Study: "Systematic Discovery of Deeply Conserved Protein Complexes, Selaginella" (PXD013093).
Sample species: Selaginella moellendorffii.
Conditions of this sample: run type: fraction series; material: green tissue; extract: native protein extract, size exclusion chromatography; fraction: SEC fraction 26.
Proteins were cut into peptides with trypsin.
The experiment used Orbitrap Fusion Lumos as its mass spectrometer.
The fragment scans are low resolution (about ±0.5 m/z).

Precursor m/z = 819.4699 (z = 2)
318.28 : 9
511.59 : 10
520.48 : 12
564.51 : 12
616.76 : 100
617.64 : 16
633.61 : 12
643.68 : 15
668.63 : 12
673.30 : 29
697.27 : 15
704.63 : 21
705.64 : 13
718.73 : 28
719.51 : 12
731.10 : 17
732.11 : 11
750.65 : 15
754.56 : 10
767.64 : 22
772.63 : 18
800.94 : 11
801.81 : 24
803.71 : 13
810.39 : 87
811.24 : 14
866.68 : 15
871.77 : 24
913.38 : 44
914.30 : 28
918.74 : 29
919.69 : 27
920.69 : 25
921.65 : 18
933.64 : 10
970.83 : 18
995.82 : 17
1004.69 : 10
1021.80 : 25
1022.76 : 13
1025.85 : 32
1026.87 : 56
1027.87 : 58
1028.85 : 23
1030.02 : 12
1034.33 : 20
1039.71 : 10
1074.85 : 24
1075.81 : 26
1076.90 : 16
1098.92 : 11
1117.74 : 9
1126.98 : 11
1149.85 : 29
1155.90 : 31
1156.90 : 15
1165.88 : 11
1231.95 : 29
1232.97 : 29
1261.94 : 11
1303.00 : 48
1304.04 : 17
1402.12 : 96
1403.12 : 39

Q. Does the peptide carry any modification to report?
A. No, there is none to report.

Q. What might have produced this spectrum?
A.
  HVVFGQVVEGLNIVK - 0.99

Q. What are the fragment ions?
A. y6 (643.68), y7 (772.63), y8 (871.77), y9 (970.83), y10 (1098.92), y11 (1155.90), y12 (1303.00), y13 (1402.12), b6 (668.63), b7 (767.64), b8 (866.68), b9 (995.82), b11 (1165.88), b3-H2O (318.28), b7-NH3 (750.65), b12-H2O (1261.94), p-H2O^2 (810.39), y11 isotope (1156.90), y12 isotope (1304.04), y13 isotope (1403.12)

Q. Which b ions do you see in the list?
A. b6, b7, b8, b9 and b11.

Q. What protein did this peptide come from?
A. Peptidyl-prolyl cis-trans isomerase (SELMODRAFT_165790, D8QXE2), residues 134 to 148.

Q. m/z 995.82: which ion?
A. Ion: b9. m/z: 995.82. Corresponds to the first 9 residues (HVVFGQVVE), charge 1+.